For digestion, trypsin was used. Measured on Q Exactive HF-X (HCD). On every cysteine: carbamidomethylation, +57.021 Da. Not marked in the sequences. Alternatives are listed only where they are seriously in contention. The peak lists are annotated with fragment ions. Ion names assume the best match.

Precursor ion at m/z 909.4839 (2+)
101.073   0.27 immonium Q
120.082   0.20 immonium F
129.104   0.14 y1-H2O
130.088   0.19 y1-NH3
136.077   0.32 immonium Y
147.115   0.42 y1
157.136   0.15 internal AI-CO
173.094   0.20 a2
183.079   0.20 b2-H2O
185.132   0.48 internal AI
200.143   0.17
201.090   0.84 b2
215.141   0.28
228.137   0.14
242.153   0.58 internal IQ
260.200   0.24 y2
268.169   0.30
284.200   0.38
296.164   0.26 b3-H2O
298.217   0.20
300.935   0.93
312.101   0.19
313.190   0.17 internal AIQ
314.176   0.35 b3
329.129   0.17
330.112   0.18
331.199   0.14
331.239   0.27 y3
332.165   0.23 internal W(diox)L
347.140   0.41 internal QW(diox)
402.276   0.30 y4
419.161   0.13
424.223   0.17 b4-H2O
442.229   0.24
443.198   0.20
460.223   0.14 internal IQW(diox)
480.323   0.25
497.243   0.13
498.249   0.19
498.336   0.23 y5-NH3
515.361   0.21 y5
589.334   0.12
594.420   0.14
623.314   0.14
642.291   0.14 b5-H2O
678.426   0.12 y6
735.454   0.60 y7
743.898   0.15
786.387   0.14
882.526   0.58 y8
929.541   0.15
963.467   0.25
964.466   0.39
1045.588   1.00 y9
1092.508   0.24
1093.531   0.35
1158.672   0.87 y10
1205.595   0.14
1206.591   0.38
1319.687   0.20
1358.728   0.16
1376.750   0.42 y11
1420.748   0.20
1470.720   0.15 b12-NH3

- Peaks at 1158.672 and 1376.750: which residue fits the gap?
  Gap: 218.078 | Match: tryptophan (W) with dioxidation | Residue mass: 218.069

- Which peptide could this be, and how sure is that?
  EAIQW(diox)LYFGYLAAIK, probable

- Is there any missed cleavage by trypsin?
  Zero.